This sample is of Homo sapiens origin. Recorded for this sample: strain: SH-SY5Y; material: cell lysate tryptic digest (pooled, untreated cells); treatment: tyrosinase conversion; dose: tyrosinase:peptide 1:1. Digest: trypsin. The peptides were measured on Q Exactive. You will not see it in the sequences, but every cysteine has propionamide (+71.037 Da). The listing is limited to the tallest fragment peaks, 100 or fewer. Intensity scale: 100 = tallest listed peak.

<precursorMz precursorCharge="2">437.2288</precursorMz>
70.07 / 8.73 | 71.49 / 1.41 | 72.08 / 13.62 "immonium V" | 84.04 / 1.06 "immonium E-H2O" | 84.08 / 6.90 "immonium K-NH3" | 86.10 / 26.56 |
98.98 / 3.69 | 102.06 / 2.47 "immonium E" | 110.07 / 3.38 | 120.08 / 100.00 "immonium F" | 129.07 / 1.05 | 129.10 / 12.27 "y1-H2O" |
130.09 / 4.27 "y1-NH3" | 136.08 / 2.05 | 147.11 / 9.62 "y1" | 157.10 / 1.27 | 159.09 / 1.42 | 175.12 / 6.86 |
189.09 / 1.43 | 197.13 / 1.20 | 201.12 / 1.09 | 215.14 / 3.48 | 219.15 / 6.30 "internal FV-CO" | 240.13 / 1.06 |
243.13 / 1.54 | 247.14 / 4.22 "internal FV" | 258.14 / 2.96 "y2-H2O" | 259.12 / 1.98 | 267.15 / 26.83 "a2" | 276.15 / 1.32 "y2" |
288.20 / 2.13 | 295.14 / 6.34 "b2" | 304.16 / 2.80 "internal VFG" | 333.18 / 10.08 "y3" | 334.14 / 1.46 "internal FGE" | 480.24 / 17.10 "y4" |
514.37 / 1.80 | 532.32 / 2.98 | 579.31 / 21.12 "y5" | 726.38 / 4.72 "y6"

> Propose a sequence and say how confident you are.
1. FFVFGEK - 99%

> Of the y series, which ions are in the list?
y1, y2, y3, y4, y5 and y6.

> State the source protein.
ATP-dependent RNA helicase A (DHX9, Q08211), residues 1042 to 1048.

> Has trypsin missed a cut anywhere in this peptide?
No site was missed.